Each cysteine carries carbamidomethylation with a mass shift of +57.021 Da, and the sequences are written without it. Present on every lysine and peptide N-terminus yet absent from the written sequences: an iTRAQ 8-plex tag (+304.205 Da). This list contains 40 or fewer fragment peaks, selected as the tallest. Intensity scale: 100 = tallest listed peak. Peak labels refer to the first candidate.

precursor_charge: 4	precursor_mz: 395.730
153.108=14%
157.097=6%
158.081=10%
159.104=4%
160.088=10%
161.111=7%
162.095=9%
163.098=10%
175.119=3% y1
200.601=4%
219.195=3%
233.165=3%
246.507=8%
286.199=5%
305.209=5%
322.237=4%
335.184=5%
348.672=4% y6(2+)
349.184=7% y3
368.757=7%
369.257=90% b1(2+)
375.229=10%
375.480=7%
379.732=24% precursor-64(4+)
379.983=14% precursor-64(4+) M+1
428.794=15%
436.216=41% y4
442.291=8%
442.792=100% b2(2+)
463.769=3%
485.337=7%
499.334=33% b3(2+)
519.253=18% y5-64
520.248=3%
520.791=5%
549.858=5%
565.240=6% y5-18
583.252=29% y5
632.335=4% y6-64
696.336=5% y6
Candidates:
- KFLM[Oxidation]SSSR | 0.99
PTMs: oxidation on M4 | Cleavages seen: 6 of 7 | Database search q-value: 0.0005 | Organism: Phaeodactylum tricornutum | Precursor neutral mass: 1578.891 Da | Order taken from the database: none

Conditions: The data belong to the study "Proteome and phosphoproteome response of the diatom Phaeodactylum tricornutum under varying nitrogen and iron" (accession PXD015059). This one is from Phaeodactylum tricornutum. Recorded for this sample: material: cells. Protease: trypsin. The instrument in this experiment was LTQ Orbitrap Velos.